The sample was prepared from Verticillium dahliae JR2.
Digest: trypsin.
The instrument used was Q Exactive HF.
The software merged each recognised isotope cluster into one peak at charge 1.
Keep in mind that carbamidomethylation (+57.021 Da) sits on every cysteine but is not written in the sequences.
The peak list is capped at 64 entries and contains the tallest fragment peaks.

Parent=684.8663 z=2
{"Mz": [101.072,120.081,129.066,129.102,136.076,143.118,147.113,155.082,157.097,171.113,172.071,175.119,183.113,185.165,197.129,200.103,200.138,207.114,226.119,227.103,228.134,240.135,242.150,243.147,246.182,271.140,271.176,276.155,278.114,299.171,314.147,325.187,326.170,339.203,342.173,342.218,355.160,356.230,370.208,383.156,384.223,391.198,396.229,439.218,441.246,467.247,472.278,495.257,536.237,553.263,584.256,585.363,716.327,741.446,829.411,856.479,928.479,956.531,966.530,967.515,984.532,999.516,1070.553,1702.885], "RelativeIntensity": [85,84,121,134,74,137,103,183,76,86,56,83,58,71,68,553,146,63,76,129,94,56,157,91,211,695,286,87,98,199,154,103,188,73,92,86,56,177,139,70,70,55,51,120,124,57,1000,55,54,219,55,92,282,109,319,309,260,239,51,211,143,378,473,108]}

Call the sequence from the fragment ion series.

Converting the precursor at m/z 684.8663 (2+) to neutral mass gives 1367.718 Da.

y series read C-terminus first; origin at water plus a proton (19.018):
y1 147.113: +128.095 = K
y2 276.155: +129.042 = E
y3 439.218: +163.063 = Y
y4 553.263: +114.045 = N
y5 716.327: +163.064 = Y
y6 829.411: +113.084 = L/I
y7 928.479: +99.068 = V
y8 999.516: +71.037 = A
y9 1070.553: +71.037 = A
How far from the last y ion to MH+? 298.17 = a gap, left open

Beginning at a proton (1.007), read the b ions from the N-terminus:
b? 129.066: +128.059 = a gap that may be Q, or A + G (this step gives no order)
b? 200.103: +71.037 = A
b? 299.171: +99.068 = V
b? 370.208: +71.037 = A
b? 441.246: +71.038 = A

Together the steps give {128.059}AVAAVLYNYEK, with each open stretch written as its mass. Any L could be I.

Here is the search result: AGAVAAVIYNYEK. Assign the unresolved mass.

- AG: calculated 128.059, observed 128.059
Total: 1367.709 Da calculated, 1367.718 Da from the precursor.

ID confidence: very likely, 90%
What each peak is: 147.11 y1+, 276.16 y2+, 439.22 y3+, 553.26 y4+, 716.33 y5+, 829.41 y6+, 928.48 y7+, 999.52 y8+, 1070.55 y9+, 129.07 b2+, 200.10 b3+, 299.17 b4+, 370.21 b5+, 441.25 b6+, 129.10 y1-H2O+, 536.24 y4-NH3+, 101.07 a2+, 271.18 a4+, 228.13 internal GAV, 242.15 internal AVA, 391.20 internal IYN, 136.08 immonium Y